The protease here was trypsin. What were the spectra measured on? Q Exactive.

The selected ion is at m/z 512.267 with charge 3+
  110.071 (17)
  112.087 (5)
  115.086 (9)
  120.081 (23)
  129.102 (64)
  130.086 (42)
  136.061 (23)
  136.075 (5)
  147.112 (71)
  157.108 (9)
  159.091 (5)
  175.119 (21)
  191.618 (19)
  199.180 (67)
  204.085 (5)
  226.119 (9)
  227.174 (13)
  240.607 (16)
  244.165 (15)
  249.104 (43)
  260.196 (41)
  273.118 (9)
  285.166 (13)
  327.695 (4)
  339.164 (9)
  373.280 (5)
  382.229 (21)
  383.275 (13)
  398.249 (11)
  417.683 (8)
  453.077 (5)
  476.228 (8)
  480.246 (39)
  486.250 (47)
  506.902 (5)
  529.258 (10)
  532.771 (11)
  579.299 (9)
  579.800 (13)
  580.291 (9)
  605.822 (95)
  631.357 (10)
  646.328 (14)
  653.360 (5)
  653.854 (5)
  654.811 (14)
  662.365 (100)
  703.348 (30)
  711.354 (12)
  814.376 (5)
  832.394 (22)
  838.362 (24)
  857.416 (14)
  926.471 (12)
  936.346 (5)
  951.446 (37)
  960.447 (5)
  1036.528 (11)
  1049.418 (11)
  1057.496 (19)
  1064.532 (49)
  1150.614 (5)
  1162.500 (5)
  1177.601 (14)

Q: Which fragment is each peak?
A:
147.112  y1
260.196  y2
373.280  y3
631.357  y5
654.811  y10++
711.354  y11++
227.174  b2
383.275  b3
1162.500  b9
129.102  y1-H2O
130.086  y1-NH3
926.471  y8-H3PO4
605.822  y10-H3PO4++
662.365  y11-H3PO4++
1064.532  b9-H3PO4
532.771  b9-H3PO4++
199.180  a2
226.119  internal-QP
285.166  internal-RQ
398.249  internal-IRQ
112.087  R-NH3 immonium

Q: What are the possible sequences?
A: IIRQPS[+79.9663]EEEIIK (0.99)

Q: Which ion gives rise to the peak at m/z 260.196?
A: The ion at m/z 260.196 is y2, corresponding to the last 2 residues (IK), charge 1+.

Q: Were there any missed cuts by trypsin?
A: 1 altogether: after R3.

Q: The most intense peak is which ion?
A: m/z 662.365 = y11-H3PO4++; the last 11 residues (IRQPSEEEIIK), charge 2+ after loss of phosphoric acid.